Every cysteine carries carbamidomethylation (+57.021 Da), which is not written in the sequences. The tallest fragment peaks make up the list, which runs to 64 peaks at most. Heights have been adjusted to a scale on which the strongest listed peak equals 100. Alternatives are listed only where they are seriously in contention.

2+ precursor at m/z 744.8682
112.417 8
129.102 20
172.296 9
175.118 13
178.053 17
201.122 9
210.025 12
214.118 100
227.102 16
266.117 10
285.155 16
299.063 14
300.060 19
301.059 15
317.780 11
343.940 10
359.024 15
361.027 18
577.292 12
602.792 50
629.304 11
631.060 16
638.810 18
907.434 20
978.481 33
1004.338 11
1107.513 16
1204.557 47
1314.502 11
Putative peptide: VNAPEATTQTTNNK, 0.90
Elemental formula: C60H101N19O25 | Theoretical neutral mass: 1487.7216 Da | Mass error: +0.2 ppm | Explained intensity: 45% | Bonds covered: 4 of 13 | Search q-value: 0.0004 | Source protein: Integrin beta-like protein E (sibE, Q54JA3) | Position in protein: 1861-1874 | Species: Dictyostelium discoideum | Observed mass: 1487.722 Da | Order not fixed by the main ion series: V1-N2, P4-E5, A6-Q9, T10-K14
Identified fragments: 214.118 (b2+) | 602.792 (y11++) | 978.481 (y9+) | 129.102 (y1-H2O+) | 285.155 (b3+) | 227.102 (int. PE) | 577.292 (y5+) | 629.304 (y12-H2O++)

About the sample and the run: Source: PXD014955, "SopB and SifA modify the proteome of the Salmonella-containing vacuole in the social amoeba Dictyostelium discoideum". Species in the dataset: Dictyostelium discoideum and Salmonella enterica subsp. enterica serovar Typhimurium str. 14028S. Experimental condition: fraction: gel slice 3. Digestion of the proteins employed trypsin. Which instrument and fragmentation? Q Exactive and HCD.